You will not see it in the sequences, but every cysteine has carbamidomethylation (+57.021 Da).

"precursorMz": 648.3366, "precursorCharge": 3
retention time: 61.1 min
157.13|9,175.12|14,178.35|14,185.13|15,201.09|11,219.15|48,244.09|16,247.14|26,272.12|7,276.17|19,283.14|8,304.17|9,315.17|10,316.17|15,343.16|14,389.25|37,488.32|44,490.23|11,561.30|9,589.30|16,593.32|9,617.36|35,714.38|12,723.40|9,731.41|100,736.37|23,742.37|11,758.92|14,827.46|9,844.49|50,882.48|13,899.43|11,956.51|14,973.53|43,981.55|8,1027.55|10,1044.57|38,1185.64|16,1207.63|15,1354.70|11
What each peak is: 175.12 = y1, 276.17 = y2, 389.25 = y3, 488.32 = y4, 617.36 = y5, 731.41 = y6, 844.49 = y7, 973.53 = y8, 1044.57 = y9, 1207.63 = y10, 1354.70 = y11, 247.14 = b2, 490.23 = b5, 589.30 = b6, 736.37 = b7, 899.43 = b8, 714.38 = y6-17, 827.46 = y7-17, 956.51 = y8-17, 1027.55 = y9-17, 219.15 = a2, 561.30 = a6, 201.09 = int. AE, 244.09 = int. NE, 272.12 = int. DGV, 304.17 = int. GVF, 343.16 = int. NEV
What it could be:
1. FVADGVFYAELNEVLTR, confident, 99%
Formula: C90H135N21O27
Matched intensity: 81%
Bond coverage: 13 of 16
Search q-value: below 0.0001
Observed mass: 1941.988 Da
Likely also present: LAMLAFLGFVVQHNVTGK, 3+, precursor 649.03. Ions: 185.13 = b2, 316.17 = b3, 882.48 = y8, 981.55 = y9, 1185.64 = y11

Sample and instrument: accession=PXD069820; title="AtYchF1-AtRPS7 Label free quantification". Derived from Arabidopsis thaliana. The peptides result from digestion with trypsin. Instrument: Orbitrap Fusion Lumos (fragmentation by HCD).